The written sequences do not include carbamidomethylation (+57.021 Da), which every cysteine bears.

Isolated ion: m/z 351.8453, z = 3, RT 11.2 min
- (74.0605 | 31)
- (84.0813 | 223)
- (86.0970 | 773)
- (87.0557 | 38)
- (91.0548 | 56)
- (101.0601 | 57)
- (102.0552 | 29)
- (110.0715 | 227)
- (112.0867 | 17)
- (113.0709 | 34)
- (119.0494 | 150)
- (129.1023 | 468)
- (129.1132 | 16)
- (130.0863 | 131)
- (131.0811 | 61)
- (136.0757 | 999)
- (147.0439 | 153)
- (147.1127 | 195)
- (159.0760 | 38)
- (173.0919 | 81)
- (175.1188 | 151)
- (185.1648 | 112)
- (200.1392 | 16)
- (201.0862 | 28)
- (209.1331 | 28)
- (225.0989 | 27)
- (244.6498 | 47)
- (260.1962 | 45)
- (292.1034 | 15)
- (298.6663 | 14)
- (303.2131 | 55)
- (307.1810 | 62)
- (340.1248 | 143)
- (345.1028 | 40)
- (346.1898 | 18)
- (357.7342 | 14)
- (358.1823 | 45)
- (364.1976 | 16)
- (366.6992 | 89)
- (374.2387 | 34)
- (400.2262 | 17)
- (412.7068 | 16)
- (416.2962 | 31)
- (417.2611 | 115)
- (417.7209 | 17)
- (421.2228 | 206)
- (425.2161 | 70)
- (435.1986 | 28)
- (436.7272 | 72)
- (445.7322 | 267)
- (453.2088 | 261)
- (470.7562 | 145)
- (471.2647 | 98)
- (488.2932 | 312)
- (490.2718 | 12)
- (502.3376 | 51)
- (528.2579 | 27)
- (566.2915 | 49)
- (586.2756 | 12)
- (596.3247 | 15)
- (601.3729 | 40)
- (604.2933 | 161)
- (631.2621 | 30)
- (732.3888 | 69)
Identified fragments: y_1 +K (147.1127); y_1^2 (74.0605); y_2 +I (260.1962); y_3 +N (374.2387); y_5 +DD (604.2933); y_6 +K (732.3888); y_6^2 (366.6992); y_8^2 +GT (445.7322); y_1-H2O (129.1023); y_1-NH3 (130.0863); y_6-NH3^2 (358.1823); y_8-H2O^2 (436.7272); internal GT-CO (131.0811); internal GT (159.0760); internal DDN (345.1028); imm(K-NH3) (84.0813); imm(L/I) (86.0970); imm(N) (87.0557); imm(Y) (136.0757)
Best candidate: YGTKDDNIK (confident, 99%)
Molecular formula: C45H72N12O17 | Precursor mass error: +0.2 ppm | Explained intensity: 55%

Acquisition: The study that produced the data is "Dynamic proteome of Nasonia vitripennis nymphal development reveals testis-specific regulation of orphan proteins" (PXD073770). Sample origin: Nasonia vitripennis. Protein cleavage by trypsin. MS used: Q Exactive HF.